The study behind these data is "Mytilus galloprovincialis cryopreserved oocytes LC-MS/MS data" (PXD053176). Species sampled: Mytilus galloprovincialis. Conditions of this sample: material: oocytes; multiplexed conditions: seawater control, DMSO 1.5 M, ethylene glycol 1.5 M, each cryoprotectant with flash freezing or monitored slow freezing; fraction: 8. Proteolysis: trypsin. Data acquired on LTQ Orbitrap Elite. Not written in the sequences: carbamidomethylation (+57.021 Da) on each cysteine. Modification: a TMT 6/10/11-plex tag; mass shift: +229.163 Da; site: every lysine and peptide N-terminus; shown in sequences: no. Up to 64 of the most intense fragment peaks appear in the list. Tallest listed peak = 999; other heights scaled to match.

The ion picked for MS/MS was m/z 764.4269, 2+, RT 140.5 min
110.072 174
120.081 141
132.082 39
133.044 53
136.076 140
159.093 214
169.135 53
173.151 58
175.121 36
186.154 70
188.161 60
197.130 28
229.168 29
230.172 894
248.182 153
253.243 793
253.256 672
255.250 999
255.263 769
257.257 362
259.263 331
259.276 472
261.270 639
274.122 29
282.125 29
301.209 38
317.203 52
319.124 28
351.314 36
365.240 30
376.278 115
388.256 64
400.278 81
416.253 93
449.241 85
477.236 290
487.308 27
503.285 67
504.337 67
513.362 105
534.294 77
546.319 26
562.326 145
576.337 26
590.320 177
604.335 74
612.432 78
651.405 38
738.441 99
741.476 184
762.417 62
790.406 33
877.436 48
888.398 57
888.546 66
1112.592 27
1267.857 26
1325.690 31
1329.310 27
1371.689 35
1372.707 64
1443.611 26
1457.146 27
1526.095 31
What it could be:
#1 WSTWSFQK (0.90)
Modified residues: only the fixed ones | Formula: C68[13C]8H108N14[15N]2O17 | Calculated mass: 1526.8287 Da | Precursor mass error: +6.9 ppm | Protein match: Protoporphyrinogen oxidase (MGAL_10B002553, A0A8B6GG85) | Location: 231-238 | Species: Mytilus galloprovincialis | Precursor neutral mass: 1526.839 Da | Order taken from the database: none
What each peak is:
110.072 174 unknown
120.081 141 imm(F)
132.082 39 unknown
133.044 53 unknown
136.076 140 unknown
159.093 214 imm(W)
169.135 53 unknown
173.151 58 unknown
175.121 36 unknown
186.154 70 unknown
188.161 60 unknown
197.130 28 unknown
229.168 29 unknown
230.172 894 intact tag
248.182 153 unknown
253.243 793 unknown
253.256 672 unknown
255.250 999 unknown
255.263 769 unknown
257.257 362 unknown
259.263 331 unknown
259.276 472 unknown
261.270 639 unknown
274.122 29 unknown
282.125 29 unknown
301.209 38 unknown
317.203 52 unknown
319.124 28 unknown
351.314 36 unknown
365.240 30 unknown
376.278 115 y1+
388.256 64 a1+
400.278 81 unknown
416.253 93 b1+
449.241 85 unknown
477.236 290 unknown
487.308 27 y2-NH3+
503.285 67 b2+
504.337 67 y2+
513.362 105 unknown
534.294 77 unknown
546.319 26 unknown
562.326 145 unknown
576.337 26 a3+
590.320 177 unknown
604.335 74 b3+
612.432 78 unknown
651.405 38 y3+
738.441 99 y4+
741.476 184 unknown
762.417 62 a4+
790.406 33 b4+
877.436 48 b5+
888.398 57 unknown
888.546 66 unknown
1112.592 27 y7+
1267.857 26 unknown
1325.690 31 unknown
1329.310 27 unknown
1371.689 35 unknown
1372.707 64 unknown
1443.611 26 unknown
1457.146 27 unknown
1526.095 31 unknown